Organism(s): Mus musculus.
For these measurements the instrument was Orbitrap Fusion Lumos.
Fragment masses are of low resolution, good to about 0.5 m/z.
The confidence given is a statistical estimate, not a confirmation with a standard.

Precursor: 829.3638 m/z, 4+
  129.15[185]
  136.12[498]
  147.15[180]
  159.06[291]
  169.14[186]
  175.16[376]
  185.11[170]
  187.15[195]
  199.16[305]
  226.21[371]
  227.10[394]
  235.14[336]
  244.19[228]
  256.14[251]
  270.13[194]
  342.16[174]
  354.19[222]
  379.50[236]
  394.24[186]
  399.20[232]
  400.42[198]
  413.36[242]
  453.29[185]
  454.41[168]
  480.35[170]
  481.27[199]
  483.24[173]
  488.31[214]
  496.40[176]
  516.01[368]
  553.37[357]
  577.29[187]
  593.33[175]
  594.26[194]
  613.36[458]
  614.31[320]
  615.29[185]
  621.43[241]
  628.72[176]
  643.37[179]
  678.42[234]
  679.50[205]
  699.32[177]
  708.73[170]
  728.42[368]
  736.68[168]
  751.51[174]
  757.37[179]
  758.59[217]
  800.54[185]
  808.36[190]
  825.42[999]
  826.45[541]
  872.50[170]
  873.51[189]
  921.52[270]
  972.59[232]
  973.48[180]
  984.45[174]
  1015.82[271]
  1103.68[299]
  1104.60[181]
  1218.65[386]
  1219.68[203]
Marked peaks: 175.16 -> y1 +R; 399.20 -> y3 +HS; 613.36 -> y5 +TI; 728.42 -> y6 +D; 825.42 -> y7 +P; 413.36 -> y7 2+; 972.59 -> y8 +F; 1103.68 -> y9 +M; 1218.65 -> y10 +D; 1015.82 -> y17 2+; 159.06 -> b2 +AS; 621.43 -> b6; 678.42 -> b7 +G; 643.37 -> b12 2+; 244.19 -> y2-H2O; 256.14 -> b3-H2O; 481.27 -> b10-H3PO4 2+; 594.26 -> b12-H3PO4 2+; 593.33 -> a6; 826.45 -> y7 M+1; 973.48 -> y8 M+1; 1104.60 -> y9 M+1; 1219.68 -> y10 M+1
Sequences that fit:
1. ASDPHLGTLS[Phospho]PEDSELETHDMFPDTIHSR (moderate)
2. ASDPHLGT[Phospho]LSPEDSELETHDMFPDTIHSR (very low)
3. AS[Phospho]DPHLGTLSPEDSELETHDMFPDTIHSR (very low)
Localization is not certain.
Organism: Mus musculus | Observed mass: 3313.426 Da